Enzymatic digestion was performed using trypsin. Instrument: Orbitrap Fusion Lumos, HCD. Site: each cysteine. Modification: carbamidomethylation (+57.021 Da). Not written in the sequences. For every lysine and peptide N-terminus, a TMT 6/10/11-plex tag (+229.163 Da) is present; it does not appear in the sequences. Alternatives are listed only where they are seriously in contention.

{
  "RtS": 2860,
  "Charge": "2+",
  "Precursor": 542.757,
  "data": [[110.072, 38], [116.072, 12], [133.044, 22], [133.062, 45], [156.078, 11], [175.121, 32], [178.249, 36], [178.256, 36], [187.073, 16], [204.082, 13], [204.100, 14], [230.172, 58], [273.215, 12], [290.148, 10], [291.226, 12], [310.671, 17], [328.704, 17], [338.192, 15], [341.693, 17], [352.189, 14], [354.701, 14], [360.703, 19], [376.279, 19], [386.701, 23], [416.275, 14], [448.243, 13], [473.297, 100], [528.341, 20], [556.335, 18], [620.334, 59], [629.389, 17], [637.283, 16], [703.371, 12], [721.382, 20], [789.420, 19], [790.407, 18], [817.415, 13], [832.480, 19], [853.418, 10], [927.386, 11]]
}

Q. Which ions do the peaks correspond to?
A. 133.06 y1 +N | 204.10 y2 +A | 416.28 b2 +VS | 473.30 b3 +G | 620.33 b4 +M[Oxidation] | 721.38 b5 +T | 187.07 y2-17 | 556.34 b4-64 | 703.37 b5-18 | 817.42 b6-64 | 133.04 C(cam) immonium | 230.17 intact tag

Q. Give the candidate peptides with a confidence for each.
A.
- VSGM[Oxidation]TCAN	almost certain

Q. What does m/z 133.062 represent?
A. The m/z 133.062 peak is y1, meaning the last residue (N), charge 1+.